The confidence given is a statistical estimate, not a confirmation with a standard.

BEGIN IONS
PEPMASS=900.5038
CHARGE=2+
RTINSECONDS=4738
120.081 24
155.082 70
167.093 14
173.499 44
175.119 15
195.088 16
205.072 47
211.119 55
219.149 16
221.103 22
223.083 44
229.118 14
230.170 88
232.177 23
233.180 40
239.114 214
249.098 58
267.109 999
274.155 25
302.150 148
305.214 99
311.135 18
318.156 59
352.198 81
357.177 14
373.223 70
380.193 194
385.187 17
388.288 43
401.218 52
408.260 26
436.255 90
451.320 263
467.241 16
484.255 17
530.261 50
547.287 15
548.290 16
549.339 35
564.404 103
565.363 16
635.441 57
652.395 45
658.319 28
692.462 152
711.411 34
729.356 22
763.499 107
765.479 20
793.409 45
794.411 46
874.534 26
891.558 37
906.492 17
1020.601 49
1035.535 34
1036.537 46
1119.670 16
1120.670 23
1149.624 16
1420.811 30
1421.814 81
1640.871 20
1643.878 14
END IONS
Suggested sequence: (+304.21)-MIEDLELSNK(+304.21), probability 90%
PTMs: a TMTpro tag on the N-terminus and a TMTpro tag on K10; Calculated monoisotopic mass: 1798.9996 Da; Mass error: -3.6 ppm; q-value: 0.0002; Protein match: ATP-binding cassette sub-family A member 2 (Abca2, Q9ESR9); Position in protein: 1106-1115; Protein's organism: Rattus norvegicus; Measured neutral mass: 1798.993 Da; Residues the ladder does not order: E3-D4
Fragment annotation:
y1	451.320
y2	565.363
y3	652.395
y4	765.479
b1	436.255
b2	549.339
b4	793.409
b5	906.492
b6	1035.535
a1	408.260
tag ion	305.214
b4 isotope	794.411

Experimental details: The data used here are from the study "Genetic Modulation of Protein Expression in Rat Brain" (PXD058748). The biological source of the sample is Rattus norvegicus. Proteolysis: trypsin. Peptides were fragmented with HCD and the spectra were recorded on Orbitrap Fusion.